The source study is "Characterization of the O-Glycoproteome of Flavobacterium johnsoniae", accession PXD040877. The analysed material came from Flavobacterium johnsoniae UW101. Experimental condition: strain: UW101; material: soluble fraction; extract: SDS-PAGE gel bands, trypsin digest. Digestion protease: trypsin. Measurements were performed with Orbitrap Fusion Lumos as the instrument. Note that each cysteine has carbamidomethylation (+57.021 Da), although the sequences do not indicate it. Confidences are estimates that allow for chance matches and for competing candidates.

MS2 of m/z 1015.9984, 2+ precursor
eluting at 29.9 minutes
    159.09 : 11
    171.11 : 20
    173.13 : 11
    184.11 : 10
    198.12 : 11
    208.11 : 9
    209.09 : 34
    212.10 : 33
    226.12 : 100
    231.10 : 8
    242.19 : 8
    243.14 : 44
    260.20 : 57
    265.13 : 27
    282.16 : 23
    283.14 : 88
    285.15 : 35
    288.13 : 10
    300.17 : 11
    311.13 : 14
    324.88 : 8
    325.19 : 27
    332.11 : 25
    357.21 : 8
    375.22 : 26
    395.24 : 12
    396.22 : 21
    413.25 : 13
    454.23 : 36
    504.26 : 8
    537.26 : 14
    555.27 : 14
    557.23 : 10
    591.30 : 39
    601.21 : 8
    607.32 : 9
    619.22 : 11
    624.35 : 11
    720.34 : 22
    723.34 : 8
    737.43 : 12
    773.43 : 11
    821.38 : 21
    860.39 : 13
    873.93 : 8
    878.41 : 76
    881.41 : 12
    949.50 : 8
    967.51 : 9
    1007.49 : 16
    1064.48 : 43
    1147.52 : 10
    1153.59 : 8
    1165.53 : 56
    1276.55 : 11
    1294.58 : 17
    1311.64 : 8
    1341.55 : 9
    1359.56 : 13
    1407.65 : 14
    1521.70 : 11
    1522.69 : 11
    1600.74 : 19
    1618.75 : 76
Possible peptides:
#1 LGNKPNLETWGTESEDLK - near certain
PTMs: none | Elemental formula: C88H139N23O32 | Monoisotopic mass: 2029.9956 Da | Precursor mass error: -6.6 ppm | Share of listed intensity explained: 67% | Backbone bonds with an ion: 15 of 17 | From protein: Oxidoreductase domain protein (Fjoh_1166, A5FKS2) | Residues: 260-277 | Residues whose order the peaks leave open: L1-G2, L17-K18
Peak annotations:
159.09: imm(W)
171.11: b2
184.11: internal PN-CO
212.10: internal PN
231.10: internal ET
242.19: y2-H2O
243.14: internal NK
260.20: y2
285.15: b3
288.13: internal TW
300.17: internal GNK
325.19: internal PNL
332.11: internal SED
357.21: y3-H2O
375.22: y3
395.24: b4-H2O
396.22: b4-NH3
413.25: b4
454.23: internal PNLE
504.26: y4
555.27: internal PNLET
591.30: y5
607.32: b6-NH3
624.35: b6
720.34: y6
737.43: b7
821.38: y7
860.39: y8-H2O
873.93: y15++
878.41: y8
949.50: b9-H2O
967.51: b9
1007.49: prec-NH3++
1064.48: y9
1147.52: y10-H2O
1153.59: b10
1165.53: y10
1294.58: y11
1407.65: y12
1521.70: y13
1600.74: y14-H2O
1618.75: y14